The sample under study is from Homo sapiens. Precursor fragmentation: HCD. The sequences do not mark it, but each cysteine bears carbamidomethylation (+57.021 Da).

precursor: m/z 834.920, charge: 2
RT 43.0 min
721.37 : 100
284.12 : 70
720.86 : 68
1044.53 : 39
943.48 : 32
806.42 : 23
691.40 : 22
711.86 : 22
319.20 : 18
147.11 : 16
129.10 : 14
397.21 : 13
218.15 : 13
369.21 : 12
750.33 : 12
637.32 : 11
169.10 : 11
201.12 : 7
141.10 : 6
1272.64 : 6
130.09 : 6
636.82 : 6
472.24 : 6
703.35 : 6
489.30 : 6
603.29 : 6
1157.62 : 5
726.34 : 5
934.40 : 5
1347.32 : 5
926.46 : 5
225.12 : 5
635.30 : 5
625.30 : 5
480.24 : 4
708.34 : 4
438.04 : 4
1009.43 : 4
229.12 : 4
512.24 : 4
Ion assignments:
* 147.11 = y1 +K
* 218.15 = y2 +A
* 319.20 = y3 +T
* 489.30 = y5 +GL
* 691.40 = y7 +TT
* 806.42 = y8 +D
* 943.48 = y9 +H
* 472.24 = y9^2
* 1044.53 = y10 +T
* 1157.62 = y11 +L
* 1272.64 = y12 +D
* 636.82 = y12^2
* 720.86 = y14^2 +PA
* 229.12 = b2 +LD
* 397.21 = b4 +PA
* 512.24 = b5 +D
* 726.34 = b14^2
* 129.10 = y1-H2O
* 130.09 = y1-NH3
* 926.46 = y9-NH3
* 711.86 = y14-H2O^2
* 708.34 = b7-H2O
* 201.12 = a2
* 369.21 = a4
* 141.10 = internal PA-CO
* 169.10 = internal PA
* 284.12 = internal DPA
* 721.37 = y14^2+i
Ranked matches:
1. LDPADLTHDTTGLTAK: almost certain
Molecular formula: C71H117N19O27; Intensity explained: 89%; Protein match: Neudesin (NENF, Q9UMX5); Residues: 105-120; Species: Homo sapiens; Neutral mass: 1667.825 Da